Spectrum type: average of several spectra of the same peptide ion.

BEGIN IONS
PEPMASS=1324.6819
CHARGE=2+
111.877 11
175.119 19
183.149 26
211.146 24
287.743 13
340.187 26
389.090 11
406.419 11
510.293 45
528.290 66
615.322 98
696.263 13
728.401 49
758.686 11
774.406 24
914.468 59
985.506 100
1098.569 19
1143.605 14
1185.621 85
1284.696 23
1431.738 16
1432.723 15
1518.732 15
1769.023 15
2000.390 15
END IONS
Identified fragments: y1 (175.119); y4 (528.290); y5 (615.322); y6 (728.401); y8 (914.468); y9 (985.506); y10 (1098.569); y11 (1185.621); y12 (1284.696); y13 (1431.738); b7 (774.406); int(PL-CO) (183.149); int(PL) (211.146); int(PLE) (340.187); int(PLEGL) (510.293); y13 iso1 (1432.723)
Rank 1: YTPLEGLIN(deam)SQFVSIAGEISPQQR
ID confidence: 80%
Other contenders: YTPLEGLINSQ(deam)FVSIAGEISPQQR, 5%
The site of the modification is ambiguous.

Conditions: Species: Escherichia coli. Fragmented by HCD.